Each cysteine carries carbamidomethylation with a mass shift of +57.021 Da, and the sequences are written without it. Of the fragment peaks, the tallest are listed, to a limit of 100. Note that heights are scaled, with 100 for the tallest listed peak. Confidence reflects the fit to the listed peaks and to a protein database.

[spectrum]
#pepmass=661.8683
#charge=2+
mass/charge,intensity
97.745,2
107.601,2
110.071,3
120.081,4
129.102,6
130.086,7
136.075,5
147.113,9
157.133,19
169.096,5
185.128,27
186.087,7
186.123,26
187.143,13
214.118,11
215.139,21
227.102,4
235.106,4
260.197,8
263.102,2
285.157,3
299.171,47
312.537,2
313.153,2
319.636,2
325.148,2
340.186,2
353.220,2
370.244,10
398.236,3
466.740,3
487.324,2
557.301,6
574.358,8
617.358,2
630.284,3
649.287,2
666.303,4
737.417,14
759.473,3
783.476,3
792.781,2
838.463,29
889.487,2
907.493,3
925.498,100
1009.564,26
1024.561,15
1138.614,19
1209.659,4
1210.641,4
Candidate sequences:
  LANVSTYSNLLK, very strong
Theoretical neutral mass: 1321.7242 Da | Precursor mass error: -1.6 ppm | Explained intensity: 74% | Cleavages seen: 10 of 11 | Source protein: SprB (sprB, A1E5U5) | Location: 678-689 | Observed mass: 1321.722 Da | Order not shown by the fragments: N9-L10
Interpreted peaks: y1-H2O+ 129.102, y1-NH3+ 130.086, Imm-Y 136.075, y1+ 147.113, a2+ 157.133, b2+ 185.128, int(AN) 186.087, int(NV-CO) 186.123, int(NV) 214.118, y2+ 260.197, int(ANV) 285.157, b3+ 299.171, a4+ 370.244, b4+ 398.236, y4+ 487.324, y5+ 574.358, y6+ 737.417, y7+ 838.463, y8-H2O+ 907.493, y8+ 925.498, y9+ 1024.561, y10+ 1138.614, y11+ 1209.659

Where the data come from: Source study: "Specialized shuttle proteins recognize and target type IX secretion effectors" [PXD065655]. Species of origin: Flavobacterium johnsoniae. Sample conditions: strain: CJ1827 (streptomycin-resistant derivative of ATCC 17061); material: cell lysate; medium: Casitone Yeast Extract (CYE); extract: anti-GFP co-immunoprecipitation after DSSO cross-linking. Protein digestion was performed with trypsin. Acquisition instrument: Q Exactive Plus. Peaks come from MaxQuant's processed lists, in which most multiply charged fragments are given as 1+.